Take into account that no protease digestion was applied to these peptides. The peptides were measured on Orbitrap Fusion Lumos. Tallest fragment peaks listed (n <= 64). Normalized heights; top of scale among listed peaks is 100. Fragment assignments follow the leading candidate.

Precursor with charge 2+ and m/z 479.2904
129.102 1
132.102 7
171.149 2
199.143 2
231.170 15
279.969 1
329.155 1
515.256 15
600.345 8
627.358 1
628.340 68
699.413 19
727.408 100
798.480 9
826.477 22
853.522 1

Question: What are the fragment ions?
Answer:
132.102,y1
231.170,y2
329.155,b3
515.256,b5
628.340,b6
727.408,b7
826.477,b8
600.345,a6
699.413,a7
798.480,a8
171.149,VV-CO internal
199.143,VV internal

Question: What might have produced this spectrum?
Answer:
  RGDSVIVVL (0.99)

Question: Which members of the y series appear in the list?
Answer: y1 and y2.

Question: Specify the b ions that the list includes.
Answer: b3, b5, b6, b7 and b8.

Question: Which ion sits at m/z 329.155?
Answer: You are looking at b3 at m/z 329.155, which corresponds to the first 3 residues (RGD), charge 1+.

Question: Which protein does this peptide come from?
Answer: Small nuclear ribonucleoprotein Sm D2 (SNRPD2, P62316), residues 102 to 110.